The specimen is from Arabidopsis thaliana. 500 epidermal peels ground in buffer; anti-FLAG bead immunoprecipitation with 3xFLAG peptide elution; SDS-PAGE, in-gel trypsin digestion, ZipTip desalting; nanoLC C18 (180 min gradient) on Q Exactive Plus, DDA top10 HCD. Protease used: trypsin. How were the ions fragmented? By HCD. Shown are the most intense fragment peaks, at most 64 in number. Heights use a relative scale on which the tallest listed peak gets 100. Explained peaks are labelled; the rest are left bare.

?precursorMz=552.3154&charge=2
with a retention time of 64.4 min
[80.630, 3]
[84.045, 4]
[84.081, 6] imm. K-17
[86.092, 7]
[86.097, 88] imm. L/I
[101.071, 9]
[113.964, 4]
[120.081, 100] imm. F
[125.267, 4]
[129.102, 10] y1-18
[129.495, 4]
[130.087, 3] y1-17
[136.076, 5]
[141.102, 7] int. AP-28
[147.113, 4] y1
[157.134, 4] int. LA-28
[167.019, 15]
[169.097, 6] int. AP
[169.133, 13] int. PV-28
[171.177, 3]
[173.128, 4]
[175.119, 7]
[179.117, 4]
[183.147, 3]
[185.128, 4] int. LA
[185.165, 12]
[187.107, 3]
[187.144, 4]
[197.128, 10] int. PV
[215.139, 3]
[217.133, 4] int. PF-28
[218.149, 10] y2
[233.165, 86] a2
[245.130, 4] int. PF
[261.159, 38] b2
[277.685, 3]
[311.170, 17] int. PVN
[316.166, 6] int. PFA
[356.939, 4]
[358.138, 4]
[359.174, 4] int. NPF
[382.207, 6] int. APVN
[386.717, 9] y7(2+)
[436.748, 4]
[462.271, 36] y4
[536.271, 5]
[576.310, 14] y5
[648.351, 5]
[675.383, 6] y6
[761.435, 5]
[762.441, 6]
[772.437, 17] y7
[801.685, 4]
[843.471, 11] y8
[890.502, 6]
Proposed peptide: FLAPVNPFAK
Confidence: very high
Modifications: none
Molecular formula: C55H82N12O12
Calculated monoisotopic mass: 1102.6175 Da
Mass error: -1.1 ppm
Intensity explained: 78%
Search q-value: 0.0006
Order not shown by the fragments: F1-L2, P7-F8